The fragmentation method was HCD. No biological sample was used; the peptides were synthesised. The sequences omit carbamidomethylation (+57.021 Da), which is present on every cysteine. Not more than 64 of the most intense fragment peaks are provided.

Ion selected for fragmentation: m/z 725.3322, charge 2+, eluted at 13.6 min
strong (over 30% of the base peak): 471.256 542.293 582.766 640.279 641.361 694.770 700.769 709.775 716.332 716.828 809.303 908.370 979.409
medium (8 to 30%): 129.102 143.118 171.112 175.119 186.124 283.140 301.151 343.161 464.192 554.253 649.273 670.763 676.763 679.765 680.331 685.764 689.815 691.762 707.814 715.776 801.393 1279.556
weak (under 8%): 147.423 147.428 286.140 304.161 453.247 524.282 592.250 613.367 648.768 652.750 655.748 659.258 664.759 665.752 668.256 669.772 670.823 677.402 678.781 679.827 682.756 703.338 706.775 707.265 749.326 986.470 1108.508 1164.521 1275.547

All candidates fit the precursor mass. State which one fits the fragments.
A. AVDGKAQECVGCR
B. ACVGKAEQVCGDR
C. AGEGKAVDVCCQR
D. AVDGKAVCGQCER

Option D. Compare the matched b and y ions: 15 for A, 4 for B, 3 for C and 23 for D.

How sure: 99%
Fragment matches:
y1	175.119
y2	304.161
y3	464.192
y4	592.250
y5	649.273
y6	809.303
y7	908.370
y8	979.409
y9^2	554.253
y10	1164.521
y10^2	582.766
y11	1279.556
y11^2	640.279
y12^2	689.815
b2	171.112
b3	286.140
b4	343.161
b5	471.256
b6	542.293
b7	641.361
b8	801.393
b10	986.470
b12	1275.547
b5-H2O	453.247
b6-H2O	524.282
a2	143.118
a7	613.367
precursor-H2O^2	716.332
int GK	186.124
int DGK	301.151
precursor-H2O^2 isotope	716.828